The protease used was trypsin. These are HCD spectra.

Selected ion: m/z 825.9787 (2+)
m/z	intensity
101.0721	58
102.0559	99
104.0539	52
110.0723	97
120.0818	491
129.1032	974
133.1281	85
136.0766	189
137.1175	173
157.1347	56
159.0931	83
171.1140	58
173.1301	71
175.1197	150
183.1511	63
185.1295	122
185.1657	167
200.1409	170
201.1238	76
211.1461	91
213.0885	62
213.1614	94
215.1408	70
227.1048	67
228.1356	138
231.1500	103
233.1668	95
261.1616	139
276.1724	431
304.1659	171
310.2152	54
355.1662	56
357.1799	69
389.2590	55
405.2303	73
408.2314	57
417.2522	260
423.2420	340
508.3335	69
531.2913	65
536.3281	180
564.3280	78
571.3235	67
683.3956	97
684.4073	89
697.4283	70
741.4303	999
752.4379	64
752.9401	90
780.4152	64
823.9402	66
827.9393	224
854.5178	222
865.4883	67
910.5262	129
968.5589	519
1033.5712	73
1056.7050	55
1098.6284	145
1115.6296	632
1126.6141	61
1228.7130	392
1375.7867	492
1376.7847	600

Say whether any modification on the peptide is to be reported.
The answer is no.

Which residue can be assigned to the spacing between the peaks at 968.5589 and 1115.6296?
The gap equals 147.0707 and corresponds to phenylalanine (F), which has a residue mass of 147.0684.

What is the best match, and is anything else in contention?
FKFLFNLPLNIER
Match confidence: almost certain

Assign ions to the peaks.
{"175.1197": "y1", "304.1659": "y2", "417.2522": "y3", "531.2913": "y4", "741.4303": "y6", "854.5178": "y7", "968.5589": "y8", "1115.6296": "y9", "1228.7130": "y10", "1375.7867": "y11", "752.4379": "y12^2", "276.1724": "b2", "423.2420": "b3", "536.3281": "b4", "683.3956": "b5", "910.5262": "b7", "405.2303": "b3-H2O", "780.4152": "b6-NH3", "508.3335": "a4", "183.1511": "int(LP-CO)", "200.1409": "int(NL-CO)", "211.1461": "int(LP)", "228.1356": "int(NL)", "233.1668": "int(FL-CO)", "261.1616": "int(FL)", "357.1799": "int(NIE)", "389.2590": "int(KFL)", "408.2314": "int(FLF)", "102.0559": "E immonium", "120.0818": "F immonium", "752.9401": "y12^2 isotope", "1376.7847": "y11 isotope"}

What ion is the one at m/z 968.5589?
The peak at m/z 968.5589 is y8: the last 8 residues (NLPLNIER), charge 1+.

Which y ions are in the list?
y1, y2, y3, y4, y6, y7, y8, y9, y10, y11 and y12.